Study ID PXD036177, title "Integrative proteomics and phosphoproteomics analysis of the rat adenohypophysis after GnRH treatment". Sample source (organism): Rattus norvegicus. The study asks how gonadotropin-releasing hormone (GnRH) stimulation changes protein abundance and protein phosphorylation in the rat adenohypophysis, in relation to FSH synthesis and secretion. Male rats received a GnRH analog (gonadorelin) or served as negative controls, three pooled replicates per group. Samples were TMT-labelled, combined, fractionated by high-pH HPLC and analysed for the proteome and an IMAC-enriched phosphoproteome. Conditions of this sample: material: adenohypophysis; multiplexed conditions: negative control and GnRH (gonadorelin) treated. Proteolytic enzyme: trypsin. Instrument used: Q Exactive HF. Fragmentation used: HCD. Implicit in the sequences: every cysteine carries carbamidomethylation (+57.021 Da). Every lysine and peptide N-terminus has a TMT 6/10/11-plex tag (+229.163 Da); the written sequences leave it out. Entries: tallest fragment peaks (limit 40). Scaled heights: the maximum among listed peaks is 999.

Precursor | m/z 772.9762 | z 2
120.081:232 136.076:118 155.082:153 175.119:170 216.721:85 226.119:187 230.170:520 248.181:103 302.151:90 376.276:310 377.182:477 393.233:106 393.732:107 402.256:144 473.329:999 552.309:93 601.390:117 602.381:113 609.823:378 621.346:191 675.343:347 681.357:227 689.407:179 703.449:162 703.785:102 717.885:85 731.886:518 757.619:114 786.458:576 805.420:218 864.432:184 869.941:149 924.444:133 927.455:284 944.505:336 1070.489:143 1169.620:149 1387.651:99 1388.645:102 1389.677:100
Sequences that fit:
1) ASSVGILSPQK	55%
Marked peaks:
230.170  cleaved tag
376.276  y1
601.390  y3